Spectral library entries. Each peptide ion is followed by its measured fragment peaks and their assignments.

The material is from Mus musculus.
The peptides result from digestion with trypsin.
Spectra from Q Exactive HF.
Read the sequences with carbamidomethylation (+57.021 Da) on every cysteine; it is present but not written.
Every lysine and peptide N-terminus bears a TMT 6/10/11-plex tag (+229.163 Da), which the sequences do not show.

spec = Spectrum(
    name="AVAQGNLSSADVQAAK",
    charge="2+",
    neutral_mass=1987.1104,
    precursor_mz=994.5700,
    mz=np.array([101.072,173.150,175.157,176.160,186.153,187.108,188.160,200.103,209.068,215.700,228.135,229.167,230.171,273.213,274.103,283.104,285.156,300.130,300.205,301.208,302.584,331.254,355.161,359.250,361.135,372.281,375.274,376.276,385.722,396.189,399.271,400.276,414.199,442.264,443.318,447.313,460.206,470.310,471.314,488.341,508.261,518.351,571.377,598.370,599.373,623.277,628.399,629.383,646.410,656.394,673.421,680.358,725.414,742.443,745.406,745.478,770.438,855.526,860.506,883.521,931.543,942.551,953.538,970.552,985.554,986.051,1018.579,1029.586,1039.572,1057.583,1100.624,1105.607,1110.616,1128.615,1218.691,1226.628,1243.651,1315.710,1325.702,1332.729,1342.718,1359.739,1389.756,1470.783,1500.781,1541.810,1588.847,1813.968,1829.994,1834.001]),
    intensity=np.array([2,5,2,5,5,1,7,3,1,1,3,3,100,24,1,1,1,3,3,78,1,1,1,1,4,24,1,51,1,3,2,61,2,1,8,32,1,1,45,7,1,33,9,1,32,1,3,7,21,14,1,4,4,9,1,30,35,7,11,16,8,3,1,9,1,3,10,1,3,4,1,13,1,3,4,6,25,1,1,1,6,3,6,5,3,3,4,1,3,4]),
    annotation=["Imm-Q","","","","","","","internal-AQ","","","internal-NL","","tag ion","a1","internal-SAD","","internal-GNL","internal-QGN","","b1","","","","y1-NH3","internal-SSAD","a2","","y1","","","","b2","internal-ADVQ","","a3","y2","","","b3","","","y3","a4","","b4","","y4-H2O","y4-NH3","y4","b5","","","","a6","","y5","b6","a7","y6","b7","y7","","","b8","precursor-H2O^2","precursor-NH3^2","y8","a9","b9-H2O","b9","a10","y9","b10-H2O","b10","y10","b11-NH3","b11","y11-NH3","b12-NH3","y11","b12","","y12","b13","y13-NH3","b14","y14","","",""]
)
Est. probability: 99%

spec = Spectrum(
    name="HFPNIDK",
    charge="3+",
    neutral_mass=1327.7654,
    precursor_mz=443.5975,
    mz=np.array([110.072,115.087,120.081,125.071,141.102,167.082,170.121,173.150,175.119,175.157,176.160,184.108,184.118,186.153,188.160,195.076,200.139,212.103,213.087,229.167,230.170,248.181,249.150,257.653,280.166,292.181,302.585,306.179,330.271,331.219,331.253,339.234,340.690,342.692,345.198,349.203,359.213,363.200,366.227,366.249,367.229,376.276,386.261,470.309,473.294,486.303,490.301,491.303,501.289,513.295,514.298,586.376,604.388,614.372,697.398,701.405,718.431,725.395,729.398,812.452]),
    intensity=np.array([5,2,53,1,3,10,8,7,2,4,10,5,4,2,4,1,1,17,2,4,86,2,3,3,10,2,2,2,2,4,2,24,5,1,3,3,6,2,3,1,100,51,1,3,2,18,2,40,3,1,51,2,10,4,2,5,8,7,4,1]),
    annotation=["Imm-H","","Imm-F","","","","","","","","","internal-PN-CO","b1^2","","","","","internal-PN","","","tag ion","","","b2^2","","","","b3^2","","","","a1","","","","","","b4^2","","","b1","y1","","","y2-H2O","a2","","y2","","","b2","y3-H2O","y3","","a4","y4-NH3","y4","b4","",""]
)
Est. probability: 99%

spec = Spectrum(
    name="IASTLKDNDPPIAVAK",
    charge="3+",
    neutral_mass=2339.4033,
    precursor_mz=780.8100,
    mz=np.array([101.072,101.116,102.056,110.072,112.087,115.087,120.081,136.076,143.118,158.093,158.136,173.150,175.119,175.156,176.160,183.150,186.153,188.160,211.144,213.087,229.167,230.171,248.181,262.185,273.213,301.207,301.244,313.244,315.260,317.202,329.239,343.255,376.194,376.276,379.234,387.249,414.293,418.251,426.291,433.298,442.326,447.314,450.308,457.299,463.308,471.315,472.302,472.805,473.335,478.303,487.309,489.362,501.324,504.336,514.847,515.346,527.304,528.846,529.348,546.383,549.342,563.304,564.366,564.866,575.371,594.376,602.372,617.419,618.372,651.398,651.897,659.396,672.916,676.382,677.388,702.364,708.406,708.910,713.442,726.915,731.452,758.421,773.495,827.559,864.422,908.487,909.489,910.500,924.611,926.532,934.451,935.449,936.452,944.603,1043.554,1074.568,1110.579,1258.687,1259.685,1261.701]),
    intensity=np.array([2,5,2,18,2,2,10,6,2,3,2,5,8,4,5,3,4,7,2,2,3,100,4,2,3,3,4,3,16,3,6,12,7,26,6,7,5,2,2,3,3,12,3,2,7,2,4,7,7,3,2,2,4,2,2,6,2,2,5,6,2,2,3,5,2,4,3,7,3,2,2,2,3,2,3,2,2,21,2,3,2,5,2,6,3,2,2,2,18,2,2,2,2,2,2,4,4,2,5,4]),
    annotation=["","","","","","","","","","","","","","","","","","","","","","tag ion","","","","","","","a1","","","b1","","y1","internal-PPIA","","b2","","","","","y2","","","","","","","a3","internal-PPIAV","","","b3","","","","","","","y3","internal-PPIAVA","","","","","b7^2","b4","y4","","b8^2","b8^2 13C","","","","","internal-KDND","","b9^2","","","","","","y6","","","","","y7","","","","","","","","","","",""]
)
Est. probability: 99%